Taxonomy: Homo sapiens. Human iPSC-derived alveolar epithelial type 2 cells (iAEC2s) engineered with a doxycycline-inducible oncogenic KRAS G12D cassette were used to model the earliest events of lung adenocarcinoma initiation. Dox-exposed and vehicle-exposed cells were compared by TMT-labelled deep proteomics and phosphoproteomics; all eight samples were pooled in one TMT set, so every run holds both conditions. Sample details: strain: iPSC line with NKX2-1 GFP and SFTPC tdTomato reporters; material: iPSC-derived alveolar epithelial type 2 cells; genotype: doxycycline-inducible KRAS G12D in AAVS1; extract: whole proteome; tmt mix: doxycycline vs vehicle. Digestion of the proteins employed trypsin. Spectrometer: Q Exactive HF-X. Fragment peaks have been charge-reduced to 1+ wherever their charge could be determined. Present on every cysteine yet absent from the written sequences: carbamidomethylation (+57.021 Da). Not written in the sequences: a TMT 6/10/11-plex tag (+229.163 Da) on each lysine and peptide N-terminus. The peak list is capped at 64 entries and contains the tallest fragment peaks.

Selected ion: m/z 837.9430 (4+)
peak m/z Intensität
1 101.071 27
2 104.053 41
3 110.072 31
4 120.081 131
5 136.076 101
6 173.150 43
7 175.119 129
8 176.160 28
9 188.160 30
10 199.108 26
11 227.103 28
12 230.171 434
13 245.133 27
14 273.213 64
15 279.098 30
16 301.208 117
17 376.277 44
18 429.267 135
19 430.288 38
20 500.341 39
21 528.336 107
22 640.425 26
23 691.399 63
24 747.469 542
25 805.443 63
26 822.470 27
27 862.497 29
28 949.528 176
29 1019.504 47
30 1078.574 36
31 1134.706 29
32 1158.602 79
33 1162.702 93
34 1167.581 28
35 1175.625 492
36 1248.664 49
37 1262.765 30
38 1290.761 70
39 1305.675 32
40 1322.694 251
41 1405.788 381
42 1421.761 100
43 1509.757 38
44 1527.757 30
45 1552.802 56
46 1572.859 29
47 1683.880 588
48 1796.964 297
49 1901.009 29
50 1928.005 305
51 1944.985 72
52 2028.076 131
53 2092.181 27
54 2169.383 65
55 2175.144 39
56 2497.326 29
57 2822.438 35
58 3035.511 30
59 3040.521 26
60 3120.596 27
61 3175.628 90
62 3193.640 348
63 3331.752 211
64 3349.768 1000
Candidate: AQVYNKQDYDLMVFPESDSQKR (99%)
Modifications: only the fixed ones
Chemical formula: C140[13C]12H237N34[15N]3O45S
Cleavages seen: 18 of 21
From protein: Phosphatidylinositol 4-phosphate 3-kinase C2 domain-containing subunit alpha (PIK3C2A, O00443)
Position in protein: 65-86
Protein's organism: Homo sapiens
Stretches of unproven order: Y9-D10, S19-K21
Assignments: y1 at 175.119 | y4 at 747.469 | y5 at 862.497 | y6 at 949.528 | y7 at 1078.574 | y8 at 1175.625 | y9 at 1322.694 | y10 at 1421.761 | y11 at 1552.802 | b1 at 301.208 | b2 at 429.267 | b3 at 528.336 | b4 at 691.399 | b5 at 805.443 | b6 at 1162.702 | b7 at 1290.761 | b8 at 1405.788 | b10 at 1683.880 | b11 at 1796.964 | b12 at 1928.005 | y8-NH3 at 1158.602 | y9-NH3 at 1305.675 | a1 at 273.213 | a3 at 500.341 | a6 at 1134.706 | a7 at 1262.765 | int(PE-CO) at 199.108 | int(PE) at 227.103 | int(LM) at 245.133 | int(DY) at 279.098 | imm(Q) at 101.071 | imm(M) at 104.053 | imm(F) at 120.081 | imm(Y) at 136.076 | intact tag at 230.171